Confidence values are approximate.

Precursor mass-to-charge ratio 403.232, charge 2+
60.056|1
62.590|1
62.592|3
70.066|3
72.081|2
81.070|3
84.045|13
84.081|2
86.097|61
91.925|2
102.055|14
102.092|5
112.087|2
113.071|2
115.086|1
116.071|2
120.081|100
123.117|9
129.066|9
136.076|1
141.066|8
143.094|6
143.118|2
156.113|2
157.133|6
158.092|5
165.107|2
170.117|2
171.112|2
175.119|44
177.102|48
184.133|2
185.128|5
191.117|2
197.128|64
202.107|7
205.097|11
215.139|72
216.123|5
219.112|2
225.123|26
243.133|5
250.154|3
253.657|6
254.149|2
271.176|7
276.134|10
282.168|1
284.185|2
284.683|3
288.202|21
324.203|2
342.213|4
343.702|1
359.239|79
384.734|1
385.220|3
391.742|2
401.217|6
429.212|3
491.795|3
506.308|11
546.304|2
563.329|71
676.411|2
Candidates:
1. ELGFAIR - firm
Modifications: none
Chemical formula: C37H60N10O10
Theoretical neutral mass: 804.4494 Da
Intensity explained: 79%
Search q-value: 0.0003
Protein match: Homoserine dehydrogenase (Cthe_0290, A3DC50)
Species: Acetivibrio thermocellus
Matched peaks: 84.045 imm E-H2O; 86.097 imm L/I; 102.055 a1; 112.087 imm R-NH3; 120.081 imm F; 143.118 int. LG-CO; 157.133 int. AI-CO; 158.092 y1-NH3; 171.112 int. LG; 175.119 y1; 177.102 int. GF-CO; 185.128 int. AI; 191.117 int. FA-CO; 205.097 int. GF; 215.139 a2; 219.112 int. FA; 225.123 b2-H2O; 243.133 b2; 253.657 y4²⁺; 271.176 y2-NH3; 276.134 int. GFA; 282.168 y5²⁺; 288.202 y2; 342.213 y3-NH3; 359.239 y3; 429.212 b4-H2O; 506.308 y4; 546.304 y5-NH3; 563.329 y5; 676.411 y6

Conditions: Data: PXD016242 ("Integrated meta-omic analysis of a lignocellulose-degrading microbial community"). Sample conditions: organism: SEM1b microbial consortium (Ruminiclostridium thermocellum, Coprothermobacter proteolyticus, Methanothermobacter thermautotrophicus and others); material: cells from culture; medium: spruce cellulose medium; time: 18 h. The protein sample was treated with trypsin for digestion. Tandem mass spectra were obtained on Q Exactive by means of HCD fragmentation.